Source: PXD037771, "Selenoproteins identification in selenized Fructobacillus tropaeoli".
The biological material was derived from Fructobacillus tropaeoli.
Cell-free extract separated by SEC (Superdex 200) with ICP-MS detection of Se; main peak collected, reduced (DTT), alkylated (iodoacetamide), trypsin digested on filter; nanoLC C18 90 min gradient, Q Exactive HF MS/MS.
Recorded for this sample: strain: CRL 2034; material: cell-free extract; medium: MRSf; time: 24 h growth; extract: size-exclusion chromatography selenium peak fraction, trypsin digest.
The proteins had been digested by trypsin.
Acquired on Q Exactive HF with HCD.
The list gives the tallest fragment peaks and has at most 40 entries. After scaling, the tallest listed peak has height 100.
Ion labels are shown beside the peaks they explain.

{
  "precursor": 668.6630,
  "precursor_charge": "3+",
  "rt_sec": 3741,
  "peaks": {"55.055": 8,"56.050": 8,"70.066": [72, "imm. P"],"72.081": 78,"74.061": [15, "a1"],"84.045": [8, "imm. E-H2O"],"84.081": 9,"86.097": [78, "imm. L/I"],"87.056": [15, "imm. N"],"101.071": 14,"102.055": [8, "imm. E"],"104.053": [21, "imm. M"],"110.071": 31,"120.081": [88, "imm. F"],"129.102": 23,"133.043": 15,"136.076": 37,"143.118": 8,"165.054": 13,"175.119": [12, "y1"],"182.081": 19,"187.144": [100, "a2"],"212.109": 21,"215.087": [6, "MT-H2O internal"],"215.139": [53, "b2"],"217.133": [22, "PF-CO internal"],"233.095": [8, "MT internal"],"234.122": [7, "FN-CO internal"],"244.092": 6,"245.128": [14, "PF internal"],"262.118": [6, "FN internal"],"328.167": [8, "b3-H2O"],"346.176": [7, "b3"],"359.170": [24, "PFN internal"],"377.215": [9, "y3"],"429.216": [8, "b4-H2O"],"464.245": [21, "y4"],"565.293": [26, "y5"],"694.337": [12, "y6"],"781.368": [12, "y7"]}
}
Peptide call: TLMTLGTPFNFSETSTTR
ID confidence: probable
Alternatives: none
Modifications: none; Chemical formula: C87H138N22O30S; Calculated mass: 2002.9670 Da; Mass error: +0.1 ppm; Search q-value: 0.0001; Neutral mass: 2002.967 Da